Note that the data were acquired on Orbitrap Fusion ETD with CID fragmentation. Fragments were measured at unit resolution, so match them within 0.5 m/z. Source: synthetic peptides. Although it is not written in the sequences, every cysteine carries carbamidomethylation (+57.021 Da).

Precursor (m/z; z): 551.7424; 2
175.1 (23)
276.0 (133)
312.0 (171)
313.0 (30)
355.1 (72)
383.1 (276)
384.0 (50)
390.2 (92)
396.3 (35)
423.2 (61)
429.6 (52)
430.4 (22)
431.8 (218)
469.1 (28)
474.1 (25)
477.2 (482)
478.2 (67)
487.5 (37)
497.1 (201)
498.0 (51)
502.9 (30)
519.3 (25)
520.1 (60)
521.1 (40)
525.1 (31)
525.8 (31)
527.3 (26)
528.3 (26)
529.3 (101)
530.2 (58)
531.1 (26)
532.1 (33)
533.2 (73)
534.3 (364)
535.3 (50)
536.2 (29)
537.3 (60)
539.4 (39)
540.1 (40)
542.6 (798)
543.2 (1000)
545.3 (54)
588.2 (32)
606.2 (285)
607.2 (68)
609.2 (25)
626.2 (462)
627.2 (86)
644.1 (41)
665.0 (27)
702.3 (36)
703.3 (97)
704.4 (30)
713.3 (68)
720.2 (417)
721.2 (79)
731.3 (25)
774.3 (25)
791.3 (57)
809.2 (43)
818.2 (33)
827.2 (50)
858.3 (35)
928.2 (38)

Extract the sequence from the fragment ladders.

With a charge of 2+, the precursor at m/z 551.7424 amounts to 1101.470 Da as a neutral molecule.

y ladder, read from the C-terminal end, beginning with water plus a proton (19.018):
y1 175.1: +156.1 = R
y2 276.0: +100.9 = T
y3 390.2: +114.2 = N
y4 477.2: +87.0 = S
y5 606.2: +129.0 = E
y6 720.2: +114.0 = N
y7 791.3: +71.1 = A
From the final y ion to the whole peptide (MH+): 311.2 = a gap (residues unknown)

Starting from a proton (1.007), the b series reads from the N-terminus:
b ion 312.0: +311.0 = a gap (residues unknown)
b ion 383.1: +71.1 = A
b ion 497.1: +114.0 = N
b ion 626.2: +129.1 = E
b ion 713.3: +87.1 = S
b ion 827.2: +113.9 = N
b ion 928.2: +101.0 = T
The last b ion falls 156.3 short of MH+ minus water, which corresponds to R

So far the sequence reads <gap 311.0>ANESNTR, with masses in place of the unread parts.

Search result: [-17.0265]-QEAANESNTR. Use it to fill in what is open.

311.0 Da is [-17.0265]-QEA, whose residues add up to 311.112.
The whole peptide comes to 1101.469 Da, against 1101.470 measured.

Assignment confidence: firm, 99%
Interpreted peaks: 175.1 (y1); 276.0 (y2); 390.2 (y3); 477.2 (y4); 606.2 (y5); 720.2 (y6); 791.3 (y7); 431.8 (y8²⁺); 312.0 (b3); 383.1 (b4); 497.1 (b5); 626.2 (b6); 713.3 (b7); 827.2 (b8); 928.2 (b9); 588.2 (y5-H2O); 702.3 (y6-H2O); 703.3 (y6-NH3); 774.3 (y7-NH3); 609.2 (b6-NH3); 809.2 (b8-H2O); 355.1 (a4); 469.1 (a5); 542.6 (prec-H2O²⁺); 384.0 (b4 M+1); 478.2 (y4 M+1); 498.0 (b5 M+1); 607.2 (y5 M+1); 627.2 (b6 M+1); 704.4 (y6-NH3 M+1); 721.2 (y6 M+1)